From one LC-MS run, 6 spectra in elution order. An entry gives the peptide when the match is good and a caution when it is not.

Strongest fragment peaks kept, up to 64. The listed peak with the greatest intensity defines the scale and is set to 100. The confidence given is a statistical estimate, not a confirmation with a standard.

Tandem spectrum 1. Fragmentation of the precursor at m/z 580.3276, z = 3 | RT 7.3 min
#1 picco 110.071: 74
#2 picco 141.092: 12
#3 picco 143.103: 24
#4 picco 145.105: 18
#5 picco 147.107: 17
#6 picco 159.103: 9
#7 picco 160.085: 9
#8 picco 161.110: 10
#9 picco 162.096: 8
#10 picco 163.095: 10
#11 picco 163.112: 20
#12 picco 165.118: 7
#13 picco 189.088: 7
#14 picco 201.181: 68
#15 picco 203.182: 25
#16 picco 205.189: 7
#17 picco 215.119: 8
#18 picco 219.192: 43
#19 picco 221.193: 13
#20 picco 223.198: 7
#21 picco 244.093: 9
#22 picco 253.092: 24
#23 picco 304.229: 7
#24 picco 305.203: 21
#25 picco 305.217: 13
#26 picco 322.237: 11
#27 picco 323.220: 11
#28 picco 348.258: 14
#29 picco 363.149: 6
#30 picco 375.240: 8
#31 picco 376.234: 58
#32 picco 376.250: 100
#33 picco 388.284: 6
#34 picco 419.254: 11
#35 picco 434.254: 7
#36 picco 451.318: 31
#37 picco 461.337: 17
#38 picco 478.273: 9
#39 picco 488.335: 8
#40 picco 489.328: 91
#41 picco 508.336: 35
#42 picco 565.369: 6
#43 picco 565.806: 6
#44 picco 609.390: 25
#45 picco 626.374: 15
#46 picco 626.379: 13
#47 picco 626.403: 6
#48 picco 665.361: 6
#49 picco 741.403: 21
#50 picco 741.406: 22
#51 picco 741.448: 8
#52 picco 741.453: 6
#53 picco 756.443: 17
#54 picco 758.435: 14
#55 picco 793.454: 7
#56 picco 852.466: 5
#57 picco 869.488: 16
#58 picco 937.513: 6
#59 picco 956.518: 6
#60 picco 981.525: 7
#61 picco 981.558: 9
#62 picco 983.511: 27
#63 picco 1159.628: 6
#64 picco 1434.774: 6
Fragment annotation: 451.318 = y1 +K[iTRAQ8plex], 508.336 = y2 +G, 609.390 = y3 +T, 756.443 = y4 +F, 376.250 = b1 +[iTRAQ8plex]-A, 489.328 = b2 +I, 626.403 = b3 +H, 741.406 = b4 +D, 869.488 = b5 +Q, 983.511 = b6 +N, 565.806 = b7++ +F, 981.525 = y6-NH3, 852.466 = b5-NH3, 348.258 = a1, 461.337 = a2, 244.093 = int DQ, 253.092 = int HD, 110.071 = immonium H
Best candidate: [iTRAQ8plex]-AIHDQNFTGK[iTRAQ8plex]
ID confidence: almost certain
Not ruled out: n/a

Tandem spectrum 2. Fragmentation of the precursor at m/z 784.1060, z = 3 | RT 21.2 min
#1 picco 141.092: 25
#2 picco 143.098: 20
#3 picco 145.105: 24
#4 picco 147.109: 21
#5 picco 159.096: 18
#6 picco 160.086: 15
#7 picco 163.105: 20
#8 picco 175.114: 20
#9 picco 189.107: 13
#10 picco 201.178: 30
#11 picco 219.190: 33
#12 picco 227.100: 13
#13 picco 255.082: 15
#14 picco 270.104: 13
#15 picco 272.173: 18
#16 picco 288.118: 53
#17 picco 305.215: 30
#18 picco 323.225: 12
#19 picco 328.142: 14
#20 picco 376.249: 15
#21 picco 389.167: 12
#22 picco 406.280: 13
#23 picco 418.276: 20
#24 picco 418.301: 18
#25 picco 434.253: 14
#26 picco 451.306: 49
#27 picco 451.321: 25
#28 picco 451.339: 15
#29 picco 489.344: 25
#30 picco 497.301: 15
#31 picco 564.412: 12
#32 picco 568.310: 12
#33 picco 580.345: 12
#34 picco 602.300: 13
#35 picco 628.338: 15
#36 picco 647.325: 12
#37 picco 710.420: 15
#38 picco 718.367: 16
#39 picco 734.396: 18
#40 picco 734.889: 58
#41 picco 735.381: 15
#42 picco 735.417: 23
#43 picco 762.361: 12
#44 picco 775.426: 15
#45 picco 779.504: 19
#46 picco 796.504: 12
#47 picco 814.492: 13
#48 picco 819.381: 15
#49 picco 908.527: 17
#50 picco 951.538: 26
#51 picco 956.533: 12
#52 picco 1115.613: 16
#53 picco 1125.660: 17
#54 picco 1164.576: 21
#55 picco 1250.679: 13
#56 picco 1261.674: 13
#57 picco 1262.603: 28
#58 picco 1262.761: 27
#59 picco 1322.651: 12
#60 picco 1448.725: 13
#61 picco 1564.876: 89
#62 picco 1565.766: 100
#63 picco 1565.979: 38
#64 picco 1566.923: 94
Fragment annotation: 451.321 = y1 +K[iTRAQ8plex], 564.412 = y2 +I, 779.504 = y4 +NT, 908.527 = y5 +E, 418.301 = b1 +[iTRAQ8plex]-I, 796.504 = b4 +HLQ, 1125.660 = b7 +TLD, 1322.651 = y9-H2O, 497.301 = b6-NH3++, 305.215 = tag ion
Best candidate: [iTRAQ8plex]-IHLQTLDESTENTIK[iTRAQ8plex]
ID confidence: highly likely
Not ruled out: n/a

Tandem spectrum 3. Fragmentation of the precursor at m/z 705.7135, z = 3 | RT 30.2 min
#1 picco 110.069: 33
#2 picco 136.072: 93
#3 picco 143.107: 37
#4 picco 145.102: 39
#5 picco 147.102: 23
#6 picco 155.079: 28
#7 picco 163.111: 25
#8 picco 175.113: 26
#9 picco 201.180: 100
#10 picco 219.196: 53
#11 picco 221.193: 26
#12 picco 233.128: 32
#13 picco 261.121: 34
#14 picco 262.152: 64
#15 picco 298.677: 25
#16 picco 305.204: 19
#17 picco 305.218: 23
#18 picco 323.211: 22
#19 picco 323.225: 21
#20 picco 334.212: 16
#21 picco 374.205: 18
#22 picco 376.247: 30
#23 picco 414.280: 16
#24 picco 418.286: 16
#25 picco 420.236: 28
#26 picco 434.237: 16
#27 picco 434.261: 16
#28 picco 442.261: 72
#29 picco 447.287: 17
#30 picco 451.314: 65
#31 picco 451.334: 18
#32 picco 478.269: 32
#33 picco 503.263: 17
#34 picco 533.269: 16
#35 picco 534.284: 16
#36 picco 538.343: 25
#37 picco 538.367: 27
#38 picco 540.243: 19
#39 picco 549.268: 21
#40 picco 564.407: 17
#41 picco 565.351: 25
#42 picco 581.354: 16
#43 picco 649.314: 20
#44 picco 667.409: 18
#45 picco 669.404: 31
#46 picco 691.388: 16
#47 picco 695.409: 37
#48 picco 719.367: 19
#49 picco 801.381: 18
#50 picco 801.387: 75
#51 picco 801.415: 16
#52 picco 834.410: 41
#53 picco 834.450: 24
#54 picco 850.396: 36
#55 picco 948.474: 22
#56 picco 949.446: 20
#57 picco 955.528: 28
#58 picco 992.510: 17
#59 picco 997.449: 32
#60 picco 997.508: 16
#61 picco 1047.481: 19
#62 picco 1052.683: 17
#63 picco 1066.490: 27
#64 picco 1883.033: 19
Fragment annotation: 262.152 = y2 +SR, 533.269 = y5 +VGD, 801.387 = y8 +PGN, 298.677 = b3++ +[iTRAQ8plex]-HPG, 695.409 = b4 +V, 955.528 = b6 +PY, 478.269 = b6++, 414.280 = a1, 110.069 = immonium H
Best candidate: [iTRAQ8plex]-HPGVPYIVFPGNVGDSR
ID confidence: highly likely
Not ruled out: n/a

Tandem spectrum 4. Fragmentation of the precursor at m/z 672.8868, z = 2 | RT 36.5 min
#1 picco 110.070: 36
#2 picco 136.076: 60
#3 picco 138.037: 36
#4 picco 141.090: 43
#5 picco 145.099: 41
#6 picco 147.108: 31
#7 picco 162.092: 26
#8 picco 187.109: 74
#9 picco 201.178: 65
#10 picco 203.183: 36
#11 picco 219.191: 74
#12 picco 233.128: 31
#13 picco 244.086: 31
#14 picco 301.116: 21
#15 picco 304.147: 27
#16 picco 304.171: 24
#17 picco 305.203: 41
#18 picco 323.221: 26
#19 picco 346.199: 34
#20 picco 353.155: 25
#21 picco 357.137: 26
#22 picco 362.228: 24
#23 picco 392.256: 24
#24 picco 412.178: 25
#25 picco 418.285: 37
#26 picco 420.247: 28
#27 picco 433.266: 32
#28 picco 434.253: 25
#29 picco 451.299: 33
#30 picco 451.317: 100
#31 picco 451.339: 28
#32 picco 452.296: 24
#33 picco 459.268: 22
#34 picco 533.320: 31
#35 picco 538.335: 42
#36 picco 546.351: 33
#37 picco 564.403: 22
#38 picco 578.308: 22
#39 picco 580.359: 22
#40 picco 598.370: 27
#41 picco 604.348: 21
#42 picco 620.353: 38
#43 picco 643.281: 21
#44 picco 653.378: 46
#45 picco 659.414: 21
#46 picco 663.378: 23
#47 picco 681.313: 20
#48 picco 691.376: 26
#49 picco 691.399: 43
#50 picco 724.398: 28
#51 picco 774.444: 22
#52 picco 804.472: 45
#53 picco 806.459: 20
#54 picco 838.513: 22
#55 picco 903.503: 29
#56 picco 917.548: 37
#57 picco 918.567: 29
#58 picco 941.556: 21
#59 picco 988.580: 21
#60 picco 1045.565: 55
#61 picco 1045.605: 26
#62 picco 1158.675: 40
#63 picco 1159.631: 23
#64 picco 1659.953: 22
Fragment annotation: 187.109 = y2 +PA, 433.266 = b1 +[iTRAQ8plex]-Q, 546.351 = b2 +L, 988.580 = b6, 1045.565 = b7 +G, 1158.675 = b8 +L
Best candidate: [iTRAQ8plex]-QLLEEAGLPA
ID confidence: more likely than not
Not ruled out: n/a

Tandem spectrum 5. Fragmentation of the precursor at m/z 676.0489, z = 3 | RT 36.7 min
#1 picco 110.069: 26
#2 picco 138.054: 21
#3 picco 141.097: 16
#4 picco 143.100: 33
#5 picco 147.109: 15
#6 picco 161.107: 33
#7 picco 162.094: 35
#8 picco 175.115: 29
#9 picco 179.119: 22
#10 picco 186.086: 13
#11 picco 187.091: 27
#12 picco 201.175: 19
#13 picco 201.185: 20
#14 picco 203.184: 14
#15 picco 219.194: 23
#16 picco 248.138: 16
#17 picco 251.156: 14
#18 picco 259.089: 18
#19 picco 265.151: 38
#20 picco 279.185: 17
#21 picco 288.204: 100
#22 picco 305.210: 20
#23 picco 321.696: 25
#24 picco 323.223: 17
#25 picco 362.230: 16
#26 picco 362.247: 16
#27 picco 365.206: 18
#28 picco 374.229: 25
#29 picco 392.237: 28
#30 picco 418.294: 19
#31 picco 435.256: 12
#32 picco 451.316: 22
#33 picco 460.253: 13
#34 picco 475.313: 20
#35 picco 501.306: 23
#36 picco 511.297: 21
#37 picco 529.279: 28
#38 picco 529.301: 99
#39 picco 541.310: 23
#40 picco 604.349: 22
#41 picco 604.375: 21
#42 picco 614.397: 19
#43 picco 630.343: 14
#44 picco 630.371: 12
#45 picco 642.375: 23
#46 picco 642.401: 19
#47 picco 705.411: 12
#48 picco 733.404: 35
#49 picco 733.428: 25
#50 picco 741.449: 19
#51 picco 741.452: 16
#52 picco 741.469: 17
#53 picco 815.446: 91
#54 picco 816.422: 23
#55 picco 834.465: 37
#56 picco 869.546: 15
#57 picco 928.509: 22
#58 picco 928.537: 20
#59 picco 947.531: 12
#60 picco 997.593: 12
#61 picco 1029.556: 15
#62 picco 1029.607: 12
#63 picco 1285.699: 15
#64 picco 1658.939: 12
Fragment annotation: 288.204 = y2 +LR, 460.253 = y4 +GD, 815.446 = y8, 928.509 = y9 +I, 1029.556 = y10 +T, 1285.699 = y12 +QQ, 392.237 = b1 +[iTRAQ8plex]-S, 529.301 = b2 +H, 265.151 = b2++, 642.375 = b3 +I, 321.696 = b3++, 741.452 = b4 +V, 435.256 = b5++ +Q, 997.593 = b6 +Q, 541.310 = y5-H2O, 511.297 = b2-H2O, 362.230 = b4-H2O++, 501.306 = a2, 614.397 = a3, 186.086 = int GQ, 110.069 = immonium H, 305.210 = tag ion
Best candidate: [iTRAQ8plex]-SHIVQQTIGQAVGDLR
ID confidence: almost certain
Not ruled out: n/a

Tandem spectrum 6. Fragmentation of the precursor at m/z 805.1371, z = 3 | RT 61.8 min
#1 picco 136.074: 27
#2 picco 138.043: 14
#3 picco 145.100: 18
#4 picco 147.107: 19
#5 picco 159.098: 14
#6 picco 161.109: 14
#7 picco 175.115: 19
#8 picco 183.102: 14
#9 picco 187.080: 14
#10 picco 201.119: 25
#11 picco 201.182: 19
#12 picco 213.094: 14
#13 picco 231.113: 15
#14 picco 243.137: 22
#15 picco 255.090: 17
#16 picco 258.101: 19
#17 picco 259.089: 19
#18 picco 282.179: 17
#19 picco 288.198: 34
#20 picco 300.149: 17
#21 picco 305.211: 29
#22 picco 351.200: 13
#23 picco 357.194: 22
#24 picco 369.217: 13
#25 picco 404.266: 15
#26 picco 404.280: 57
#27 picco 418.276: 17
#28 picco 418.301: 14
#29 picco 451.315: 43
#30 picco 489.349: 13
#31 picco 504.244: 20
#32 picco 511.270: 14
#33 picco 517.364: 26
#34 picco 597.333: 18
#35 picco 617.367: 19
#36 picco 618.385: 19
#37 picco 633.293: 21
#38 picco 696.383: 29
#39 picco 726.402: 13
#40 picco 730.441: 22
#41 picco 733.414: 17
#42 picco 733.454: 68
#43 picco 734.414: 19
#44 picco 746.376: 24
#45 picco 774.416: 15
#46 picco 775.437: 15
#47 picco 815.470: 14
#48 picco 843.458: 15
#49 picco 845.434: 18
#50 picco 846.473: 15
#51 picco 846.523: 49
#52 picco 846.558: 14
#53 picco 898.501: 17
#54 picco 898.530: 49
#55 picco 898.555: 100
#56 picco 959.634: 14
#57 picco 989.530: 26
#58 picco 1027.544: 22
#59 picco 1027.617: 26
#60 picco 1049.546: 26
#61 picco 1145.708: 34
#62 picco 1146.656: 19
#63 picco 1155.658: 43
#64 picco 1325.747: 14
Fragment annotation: 288.198 = y2 +LR, 617.367 = y5 +SLE, 730.441 = y6 +L, 898.530 = y8 +PA, 1155.658 = y10 +QE, 1325.747 = y12 +GL, 898.501 = y16++, 404.280 = b1 +[iTRAQ8plex]-V, 517.364 = b2 +L, 733.454 = b4 +TD, 846.523 = b5 +L, 775.437 = y14-H2O++, 282.179 = int PAL, 305.211 = tag ion
Best candidate: [iTRAQ8plex]-VLTDLIEGLQEPALSLELR
ID confidence: almost certain
Not ruled out: n/a

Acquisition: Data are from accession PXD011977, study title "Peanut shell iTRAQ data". The sample was sourced from Arachis hypogaea. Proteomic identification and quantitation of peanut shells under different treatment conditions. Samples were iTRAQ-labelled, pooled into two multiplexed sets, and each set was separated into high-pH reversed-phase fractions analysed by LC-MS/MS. Experimental condition: run type: fraction series; material: shell; extract: high-pH reversed-phase peptide fraction; itraq channels: mixed treatment conditions. Peptides were generated by digestion with trypsin. Instrument of acquisition: TripleTOF 5600.